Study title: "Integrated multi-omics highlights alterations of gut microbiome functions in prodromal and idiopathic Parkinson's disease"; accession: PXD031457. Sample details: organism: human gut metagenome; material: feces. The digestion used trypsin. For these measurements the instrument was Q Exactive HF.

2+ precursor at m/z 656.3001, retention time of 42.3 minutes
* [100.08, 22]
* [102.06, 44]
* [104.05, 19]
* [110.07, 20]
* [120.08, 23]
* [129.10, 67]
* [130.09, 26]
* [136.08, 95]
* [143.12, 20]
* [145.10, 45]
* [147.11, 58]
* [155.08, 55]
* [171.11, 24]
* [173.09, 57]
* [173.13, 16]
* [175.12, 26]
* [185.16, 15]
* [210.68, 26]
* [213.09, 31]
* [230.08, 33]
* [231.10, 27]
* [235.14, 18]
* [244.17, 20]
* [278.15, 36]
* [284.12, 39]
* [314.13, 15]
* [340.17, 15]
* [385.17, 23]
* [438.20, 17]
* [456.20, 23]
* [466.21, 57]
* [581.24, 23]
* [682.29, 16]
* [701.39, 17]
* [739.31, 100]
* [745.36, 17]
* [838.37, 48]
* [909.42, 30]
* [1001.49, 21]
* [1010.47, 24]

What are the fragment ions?
y1 147.11; y2 278.15; y4 466.21; y5 581.24; y6 682.29; y7 739.31; y8 838.37; y9 909.42; y10 1010.47; b2 173.09; y1-18 129.10; y1-17 130.09; b2-18 155.08; b3-18 284.12; b4-18 385.17; b5-18 456.20; a2 145.10; int(AV-28) 143.12; int(AV) 171.11; int(TE-18) 213.09; int(TE) 231.10; imm E 102.06; imm M 104.05

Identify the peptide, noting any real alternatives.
{"ATETAVGTDGMMK": 0.99}

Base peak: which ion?
The ion y7 gives the peak at m/z 739.31; it corresponds to the last 7 residues (GTDGMMK), charge 1+.

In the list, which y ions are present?
y1, y2, y4, y5, y6, y7, y8, y9 and y10.